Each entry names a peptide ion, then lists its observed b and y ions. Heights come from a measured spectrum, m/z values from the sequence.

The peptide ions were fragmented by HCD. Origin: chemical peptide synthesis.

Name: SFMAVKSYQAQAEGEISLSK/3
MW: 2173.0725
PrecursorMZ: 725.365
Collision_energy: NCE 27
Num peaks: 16
147.113 93 y1
235.108 608 b2
366.148 285 b3
434.261 101 y4
437.185 140 b4
733.409 699 y7
819.920 431 y15^2
862.452 711 y8
869.455 311 y16^2
904.973 595 y17^2
933.489 868 y9
970.493 999 y18^2
1042.503 107 b9
1061.547 159 y10
1113.540 143 b10
1132.584 107 y11

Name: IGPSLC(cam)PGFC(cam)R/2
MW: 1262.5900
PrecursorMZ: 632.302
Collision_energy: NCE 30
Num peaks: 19
171.113 52 b2
175.119 82 y1
268.166 10 b3
318.650 12 y5^2
335.150 33 y2
355.198 75 b4
398.665 31 y6^2
468.282 31 b5
482.218 9 y3
539.240 54 y4
547.250 660 y9^2
575.760 244 y10^2
628.312 28 b6
636.292 999 y5
796.323 615 y6
909.407 228 y7
996.439 215 y8
1093.492 70 y9
1150.513 115 y10

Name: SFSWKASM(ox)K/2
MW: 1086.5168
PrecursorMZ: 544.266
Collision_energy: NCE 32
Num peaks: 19
147.113 283 y1
235.108 945 b2
290.660 23 y5^2
294.148 133 y2
322.140 302 b3
381.180 222 y3
383.699 147 y6^2
427.215 757 y7^2
452.217 576 y4
500.750 320 y8^2
508.219 31 b4
580.312 619 y5
636.314 28 b5
707.351 136 b6
766.392 404 y6
794.383 62 b7
853.424 999 y7
941.419 22 b8
1000.492 17 y8

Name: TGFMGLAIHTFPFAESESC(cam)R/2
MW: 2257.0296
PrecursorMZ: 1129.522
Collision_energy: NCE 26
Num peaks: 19
175.119 63 y1
422.182 61 y3
607.291 96 b6
638.256 200 y5
678.328 426 b7
734.320 81 y12^2
791.412 377 b8
826.380 180 y14^2
911.433 294 y16^2
928.471 430 b9
976.953 176 y17^2
1029.519 456 b10
1050.488 59 y18^2
1082.457 999 y9
1176.587 419 b11
1229.526 421 y10
1330.573 471 y11
1467.632 753 y12
1580.716 85 y13

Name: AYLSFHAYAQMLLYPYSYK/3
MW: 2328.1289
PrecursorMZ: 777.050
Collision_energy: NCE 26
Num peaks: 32
147.113 48 y1
235.108 172 b2
310.176 24 y2
329.166 31 y5^2
348.192 45 b3
397.208 74 y3
410.697 60 y6^2
477.229 12 b8^2
512.748 47 b9^2
523.781 34 y8^2
560.271 38 y4
576.777 444 b10^2
589.302 11 y9^2
642.298 400 b11^2
657.324 813 y5
698.840 176 b12^2
719.351 50 b6
755.382 64 b13^2
770.381 41 y12^2
790.388 48 b7
820.388 999 y6
874.429 11 y14^2
933.472 852 y7
953.452 107 b8
991.479 47 y16^2
1024.489 139 b9
1046.556 296 y8
1048.021 93 y17^2
1152.547 420 b10
1177.596 136 y9
1283.588 304 b11
1396.672 97 b12

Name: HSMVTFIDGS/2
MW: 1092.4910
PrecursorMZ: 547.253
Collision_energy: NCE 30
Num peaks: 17
106.050 216 y1
163.071 361 y2
225.098 148 b2
278.098 185 y3
278.631 14 b5^2
352.165 25 b6^2
356.139 112 b3
391.182 42 y4
408.707 45 b7^2
455.207 337 b4
538.251 461 y5
556.255 328 b5
639.298 11 y6
703.323 999 b6
816.407 284 b7
931.434 256 b8
988.456 26 b9

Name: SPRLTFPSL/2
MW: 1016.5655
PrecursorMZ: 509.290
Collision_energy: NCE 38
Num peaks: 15
132.102 159 y1
185.092 254 b2
219.134 139 y2
278.166 19 b5^2
316.187 300 y3
341.193 101 b3
351.700 8 b6^2
400.227 11 b7^2
454.277 48 b4
463.255 17 y4
555.325 368 b5
702.393 999 b6
799.446 9 b7
833.488 12 y7
886.478 84 b8

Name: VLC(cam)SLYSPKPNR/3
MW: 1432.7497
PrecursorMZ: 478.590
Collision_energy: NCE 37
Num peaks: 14
175.119 266 y1
213.160 109 b2
306.185 122 y5^2
349.701 171 y6^2
386.215 518 y3
431.233 92 y7^2
487.775 52 y8^2
514.310 116 y4
531.291 142 y9^2
611.362 999 y5
698.394 872 y6
861.458 780 y7
974.542 236 y8
1061.574 221 y9

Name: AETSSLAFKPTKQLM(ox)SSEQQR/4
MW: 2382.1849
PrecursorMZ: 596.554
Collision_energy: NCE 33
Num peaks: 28
175.119 142 y1
201.087 579 b2
302.135 54 b3
303.178 37 y2
431.236 90 y3
483.577 59 y12^3
526.275 43 y13^3
560.279 103 y4
575.298 42 y14^3
598.977 65 y15^3
625.812 91 y10^2
636.672 105 y16^3
647.311 134 y5
665.682 278 y17^3
676.335 60 y11^2
694.693 282 y18^3
724.862 859 y12^2
728.376 999 y19^3
734.343 289 y6
771.390 134 y20^3
788.909 268 y13^2
862.443 262 y14^2
881.378 197 y7
897.962 289 y15^2
954.504 85 y16^2
994.462 76 y8
998.020 96 y17^2
1448.716 63 y12

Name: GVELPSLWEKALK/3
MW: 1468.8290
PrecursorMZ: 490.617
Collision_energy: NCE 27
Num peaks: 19
147.113 33 y1
157.097 193 b2
260.197 14 y2
286.140 109 b3
331.234 14 y3
387.729 9 y6^2
399.224 12 b4
444.271 11 y7^2
459.329 22 y4
487.787 29 y8^2
536.313 999 y9^2
583.309 2 b6
588.372 35 y5
592.856 195 y10^2
657.377 262 y11^2
774.451 90 y6
887.535 43 y7
974.567 60 y8
1071.620 114 y9

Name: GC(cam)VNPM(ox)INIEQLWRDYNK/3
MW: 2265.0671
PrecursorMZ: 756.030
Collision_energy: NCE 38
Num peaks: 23
147.113 112 y1
218.059 999 b2
261.156 125 y2
317.128 139 b3
424.219 105 y3
431.171 16 b4
539.246 53 y4
561.788 10 y8^2
626.309 13 y9^2
682.852 29 y10^2
695.347 119 y5
739.873 82 y11^2
796.415 87 y12^2
869.933 16 y13^2
881.426 230 y6
918.459 76 y14^2
975.481 13 y15^2
994.510 154 y7
1122.569 158 y8
1251.612 259 y9
1364.696 80 y10
1478.739 133 y11
1591.823 62 y12

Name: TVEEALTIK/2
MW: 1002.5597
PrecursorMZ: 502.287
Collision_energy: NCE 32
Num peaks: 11
147.113 150 y1
201.123 431 b2
260.197 160 y2
330.166 33 b3
361.245 302 y3
474.329 81 y4
545.366 173 y5
643.330 9 b6
674.408 210 y6
803.451 999 y7
902.519 42 y8

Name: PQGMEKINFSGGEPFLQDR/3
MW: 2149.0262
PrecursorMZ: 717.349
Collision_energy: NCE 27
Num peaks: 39
175.119 113 y1
226.119 309 b2
283.140 49 b3
290.146 36 y2
388.208 479 y6^2
414.181 46 b4
418.204 93 y3
449.726 26 b8^2
523.260 48 b9^2
531.289 104 y4
543.223 107 b5
566.776 46 b10^2
595.287 19 b11^2
623.798 24 b12^2
671.318 93 b6
678.357 85 y5
688.319 227 b13^2
736.846 26 b14^2
775.410 999 y6
784.402 52 b7
804.412 36 y14^2
810.380 10 b15^2
866.922 10 b16^2
868.934 51 y15^2
898.445 36 b8
904.452 61 y7
934.454 34 y16^2
961.474 127 y8
962.965 462 y17^2
1018.495 536 y9
1026.994 98 y18^2
1045.514 36 b9
1105.527 358 y10
1132.546 24 b10
1246.589 20 b12
1252.596 98 y11
1366.639 106 y12
1375.631 102 b13
1479.723 42 y13

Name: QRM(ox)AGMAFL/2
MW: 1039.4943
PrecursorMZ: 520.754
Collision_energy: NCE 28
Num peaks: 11
132.102 115 y1
279.170 250 y2
285.167 20 b2
346.154 434 b6^2
381.673 346 b7^2
432.202 62 b3
455.207 54 b8^2
691.301 237 b6
762.339 999 b7
909.407 195 b8
912.443 7 y8